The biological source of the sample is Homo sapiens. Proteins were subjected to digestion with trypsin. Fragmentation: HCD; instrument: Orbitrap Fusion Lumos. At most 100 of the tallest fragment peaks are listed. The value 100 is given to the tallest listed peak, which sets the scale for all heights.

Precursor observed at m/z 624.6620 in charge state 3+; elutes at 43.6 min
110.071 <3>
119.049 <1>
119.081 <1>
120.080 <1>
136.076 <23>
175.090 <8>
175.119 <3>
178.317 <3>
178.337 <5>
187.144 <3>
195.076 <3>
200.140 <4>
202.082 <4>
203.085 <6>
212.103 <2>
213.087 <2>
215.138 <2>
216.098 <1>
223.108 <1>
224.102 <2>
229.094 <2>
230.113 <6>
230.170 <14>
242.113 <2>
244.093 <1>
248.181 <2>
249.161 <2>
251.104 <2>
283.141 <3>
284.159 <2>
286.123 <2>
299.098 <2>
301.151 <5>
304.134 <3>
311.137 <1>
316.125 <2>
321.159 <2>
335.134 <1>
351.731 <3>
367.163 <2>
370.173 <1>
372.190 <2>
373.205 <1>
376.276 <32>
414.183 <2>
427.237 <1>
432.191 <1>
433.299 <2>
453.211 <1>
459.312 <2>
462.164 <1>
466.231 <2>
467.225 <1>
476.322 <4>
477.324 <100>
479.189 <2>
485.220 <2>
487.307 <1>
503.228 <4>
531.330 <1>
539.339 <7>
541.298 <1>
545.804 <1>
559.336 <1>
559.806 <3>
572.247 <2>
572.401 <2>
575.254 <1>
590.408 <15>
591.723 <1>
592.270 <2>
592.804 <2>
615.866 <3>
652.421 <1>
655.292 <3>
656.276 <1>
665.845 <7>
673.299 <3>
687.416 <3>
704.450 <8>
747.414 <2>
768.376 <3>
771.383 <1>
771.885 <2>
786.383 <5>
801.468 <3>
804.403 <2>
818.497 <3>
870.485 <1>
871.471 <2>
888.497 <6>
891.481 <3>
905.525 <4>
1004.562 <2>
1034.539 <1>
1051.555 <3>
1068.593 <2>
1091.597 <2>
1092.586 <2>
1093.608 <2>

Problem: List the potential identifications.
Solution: {"MATQASTLYSNNITK[TMT6plex]": "99%"}

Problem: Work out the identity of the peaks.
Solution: {"136.076": "imm Y", "175.090": "a2", "187.144": "internal-TL-CO", "202.082": "internal-SN", "203.085": "b2", "212.103": "internal-TQ-H2O", "215.138": "internal-TL", "223.108": "internal-YS-CO", "229.094": "internal-NN", "230.113": "internal-TQ", "230.170": "whole tag", "251.104": "internal-YS", "283.141": "internal-ATQ-H2O", "286.123": "b3-H2O", "301.151": "internal-ATQ", "304.134": "b3", "316.125": "internal-SNN", "372.190": "internal-ATQA", "373.205": "internal-ASTL", "376.276": "y1", "414.183": "b4-H2O", "432.191": "b4", "459.312": "y2-H2O", "477.324": "y2", "479.189": "internal-YSNN", "485.220": "b5-H2O", "503.228": "b5", "572.247": "b6-H2O", "572.401": "y3-H2O", "590.408": "y3", "673.299": "b7-H2O", "687.416": "y4-NH3", "704.450": "y4", "786.383": "b8-H2O", "801.468": "y5-NH3", "804.403": "b8", "818.497": "y5", "888.497": "y6-NH3", "905.525": "y6", "1051.555": "y7-NH3", "1068.593": "y7"}

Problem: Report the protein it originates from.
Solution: NAD(P) transhydrogenase, mitochondrial (NNT, Q13423), residues 380 to 394.

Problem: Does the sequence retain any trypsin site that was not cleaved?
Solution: Missed sites: 0.